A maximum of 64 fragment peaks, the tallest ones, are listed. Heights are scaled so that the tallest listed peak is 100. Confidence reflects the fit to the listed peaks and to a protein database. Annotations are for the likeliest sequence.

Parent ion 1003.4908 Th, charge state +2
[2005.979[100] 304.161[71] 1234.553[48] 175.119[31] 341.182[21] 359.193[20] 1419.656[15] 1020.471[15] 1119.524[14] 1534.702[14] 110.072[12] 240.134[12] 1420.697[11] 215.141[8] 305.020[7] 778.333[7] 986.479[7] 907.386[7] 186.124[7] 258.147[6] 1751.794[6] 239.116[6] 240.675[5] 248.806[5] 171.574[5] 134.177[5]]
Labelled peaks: 175.119: y1 | 186.124: int GK | 215.141: int IT | 240.134: b3-18 | 258.147: b3 | 304.161: y2 | 341.182: b4-18 | 359.193: b4 | 778.333: y6 | 907.386: y7 | 1020.471: y8 | 1119.524: y9 | 1234.553: y10 | 1419.656: y12 | 1534.702: y13 | 2005.979: precursor
Shortlist:
  GSITLDGKDVLEMEVDER [confident, 99%]
Precursor error: -0.2 ppm | Bonds covered: 11 of 17 | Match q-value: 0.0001 | Protein: Vegetative protein 296 (sufC, P80866) | Protein positions: 62-79 | Taxon: Bacillus subtilis | Observed mass: 2004.967 Da | Stretches of unproven order: G1-I3, G7-K8, M13-D16

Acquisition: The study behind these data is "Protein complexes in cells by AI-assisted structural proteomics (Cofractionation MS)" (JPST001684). Sample origin: Bacillus subtilis subsp. subtilis str. 168. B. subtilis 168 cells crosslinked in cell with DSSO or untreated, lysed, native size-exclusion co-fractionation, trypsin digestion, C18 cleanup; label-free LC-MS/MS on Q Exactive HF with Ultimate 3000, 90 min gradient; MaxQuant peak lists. Experimental condition: strain: 168. The peptides come from proteins digested with trypsin.